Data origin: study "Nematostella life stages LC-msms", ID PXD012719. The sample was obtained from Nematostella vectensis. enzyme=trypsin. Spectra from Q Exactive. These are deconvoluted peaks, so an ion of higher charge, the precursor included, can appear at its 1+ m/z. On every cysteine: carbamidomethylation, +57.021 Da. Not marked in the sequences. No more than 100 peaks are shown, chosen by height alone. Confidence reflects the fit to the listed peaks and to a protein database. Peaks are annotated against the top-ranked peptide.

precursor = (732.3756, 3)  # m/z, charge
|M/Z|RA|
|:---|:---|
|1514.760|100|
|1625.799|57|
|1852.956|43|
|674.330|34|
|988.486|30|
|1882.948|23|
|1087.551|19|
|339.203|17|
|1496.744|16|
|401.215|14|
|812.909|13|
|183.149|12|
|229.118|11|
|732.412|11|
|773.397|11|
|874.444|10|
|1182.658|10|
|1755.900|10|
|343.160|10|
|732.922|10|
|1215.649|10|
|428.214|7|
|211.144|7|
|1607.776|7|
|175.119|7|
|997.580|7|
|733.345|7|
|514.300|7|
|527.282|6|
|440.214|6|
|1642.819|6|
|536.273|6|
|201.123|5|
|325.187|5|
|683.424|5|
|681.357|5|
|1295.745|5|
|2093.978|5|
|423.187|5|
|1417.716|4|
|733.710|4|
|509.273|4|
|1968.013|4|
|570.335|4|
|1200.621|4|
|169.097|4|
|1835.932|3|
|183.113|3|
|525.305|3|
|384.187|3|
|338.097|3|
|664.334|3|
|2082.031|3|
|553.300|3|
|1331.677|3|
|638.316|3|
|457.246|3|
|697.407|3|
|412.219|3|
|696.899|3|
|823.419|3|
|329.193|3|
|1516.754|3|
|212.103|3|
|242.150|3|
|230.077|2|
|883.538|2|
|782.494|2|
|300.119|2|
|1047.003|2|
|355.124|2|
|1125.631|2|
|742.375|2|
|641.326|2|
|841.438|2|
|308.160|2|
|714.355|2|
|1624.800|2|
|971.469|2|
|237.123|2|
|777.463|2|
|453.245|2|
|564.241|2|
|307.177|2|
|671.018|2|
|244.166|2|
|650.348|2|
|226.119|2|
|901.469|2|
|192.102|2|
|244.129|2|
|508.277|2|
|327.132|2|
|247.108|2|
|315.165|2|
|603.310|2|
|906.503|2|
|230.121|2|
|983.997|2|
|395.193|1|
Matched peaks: {"1514.76": "y_13", "1625.80": "y_14-NH3", "1852.96": "y_16", "674.33": "y_5", "988.49": "y_8", "1087.55": "y_9", "339.20": "int. PIQ", "1496.74": "y_13-H2O", "401.22": "y_3", "812.91": "y_14-H2O²⁺", "183.15": "int. PI-CO", "229.12": "b_2", "773.40": "y_6", "874.44": "y_7", "1755.90": "y_15", "343.16": "b_3", "1215.65": "y_10", "428.21": "int. PSDK", "211.14": "int. PI", "175.12": "y_1", "514.30": "y_4", "527.28": "int. PSDKV", "440.21": "b_4", "1642.82": "y_14", "536.27": "b_5-NH3", "201.12": "a_2", "325.19": "int. NPI", "681.36": "b_6", "423.19": "b_4-NH3", "1417.72": "y_12", "1835.93": "y_16-NH3", "525.31": "a_5", "384.19": "y_3-NH3", "664.33": "b_6-NH3", "2082.03": "y_18", "553.30": "b_5", "638.32": "int. PIQPSD", "412.22": "a_4", "212.10": "int. NP", "242.15": "int. IQ", "230.08": "int. DN", "300.12": "int. PSD", "641.33": "int. PSDKVN", "1624.80": "y_14-H2O", "971.47": "y_8-NH3", "453.25": "int. NPIQ", "226.12": "int. QP", "192.10": "y_3-H2O²⁺", "244.13": "int. DK", "327.13": "int. DNP", "315.17": "a_3", "230.12": "b_2+i", "984.00": "y_17²⁺"}
Potential peptides:
- LDNPIQPSDKVNTVCLPER, very strong
Calculated mass: 2194.1052 Da; Explained intensity: 75%; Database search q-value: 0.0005; Order not fixed by the main ion series: S8-D9, P17-E18